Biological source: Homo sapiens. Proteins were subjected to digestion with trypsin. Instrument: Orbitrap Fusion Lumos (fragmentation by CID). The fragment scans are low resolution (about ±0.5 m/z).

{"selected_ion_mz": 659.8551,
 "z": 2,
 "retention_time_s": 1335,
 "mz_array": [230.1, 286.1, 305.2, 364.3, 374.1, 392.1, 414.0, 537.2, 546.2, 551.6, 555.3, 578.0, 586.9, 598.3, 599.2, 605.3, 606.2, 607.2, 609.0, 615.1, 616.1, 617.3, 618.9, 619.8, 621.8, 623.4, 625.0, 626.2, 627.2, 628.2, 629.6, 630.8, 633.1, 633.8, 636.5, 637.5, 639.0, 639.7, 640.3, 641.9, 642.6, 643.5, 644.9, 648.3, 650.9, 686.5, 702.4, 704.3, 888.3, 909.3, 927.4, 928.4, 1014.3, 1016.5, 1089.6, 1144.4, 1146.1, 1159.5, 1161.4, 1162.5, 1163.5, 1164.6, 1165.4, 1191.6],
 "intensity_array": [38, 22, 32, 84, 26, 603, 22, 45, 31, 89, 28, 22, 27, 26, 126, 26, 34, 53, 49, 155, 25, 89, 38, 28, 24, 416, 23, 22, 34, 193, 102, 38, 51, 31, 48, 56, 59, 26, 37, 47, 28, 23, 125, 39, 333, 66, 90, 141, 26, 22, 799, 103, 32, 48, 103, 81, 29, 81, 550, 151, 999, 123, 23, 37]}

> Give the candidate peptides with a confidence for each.
[TMTpro]-SPQSPSQGAR (prob. 99%)

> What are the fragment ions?
ion	m/z
y3-NH3	286.1
a1	364.3
b1	392.1
y6-NH3	598.3
b3-H2O	599.2
y6	615.1
y6 isotope	616.1
b3	617.3
prec-H2O 2+	650.9
y7	702.4
b4	704.3
b6	888.3
y9	927.4
y9 isotope	928.4
b7	1016.5
b9	1144.4

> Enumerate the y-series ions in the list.
y6, y7 and y9.

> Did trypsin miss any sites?
Count: 0.

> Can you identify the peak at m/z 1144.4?
The signal at m/z 1144.4 is annotated b9: the first 9 residues (SPQSPSQGA), charge 1+.